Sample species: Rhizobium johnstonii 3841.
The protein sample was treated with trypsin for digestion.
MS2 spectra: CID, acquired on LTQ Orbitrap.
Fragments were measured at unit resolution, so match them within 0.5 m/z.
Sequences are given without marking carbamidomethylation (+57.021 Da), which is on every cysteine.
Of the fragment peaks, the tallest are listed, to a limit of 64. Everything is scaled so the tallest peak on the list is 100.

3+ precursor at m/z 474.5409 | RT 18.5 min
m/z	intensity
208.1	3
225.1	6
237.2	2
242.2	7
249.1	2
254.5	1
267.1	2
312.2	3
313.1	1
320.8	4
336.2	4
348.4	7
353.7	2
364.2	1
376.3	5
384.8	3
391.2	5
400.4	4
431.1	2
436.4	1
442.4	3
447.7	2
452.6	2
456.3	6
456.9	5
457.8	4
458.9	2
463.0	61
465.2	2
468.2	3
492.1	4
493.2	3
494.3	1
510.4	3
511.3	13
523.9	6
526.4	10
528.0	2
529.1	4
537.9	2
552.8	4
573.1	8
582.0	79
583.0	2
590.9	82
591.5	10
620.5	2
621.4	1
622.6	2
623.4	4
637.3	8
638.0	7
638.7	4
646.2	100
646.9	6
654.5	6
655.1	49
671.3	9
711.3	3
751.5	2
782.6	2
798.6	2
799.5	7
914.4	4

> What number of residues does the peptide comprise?
Number of residues: 11.

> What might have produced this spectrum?
IQEHDQCYSNK
Chance of being right: 99%

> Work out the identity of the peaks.
590.9: y9^2+, 655.1: y10^2+, 511.3: y4, 526.4: y8^2+, 671.3: y5, 799.5: y6, 242.2: b2, 348.4: y3, 456.3: b7^2+, 376.3: b6^2+, 623.4: b5, 336.2: y5^2+, 914.4: y7, 400.4: y6^2+, 312.2: b5^2+

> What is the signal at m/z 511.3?
That peak, m/z 511.3, is y4: the last 4 residues (YSNK), charge 1+.

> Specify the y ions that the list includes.
y3, y4, y5, y6, y7, y8, y9 and y10.

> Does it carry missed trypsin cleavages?
Zero missed sites.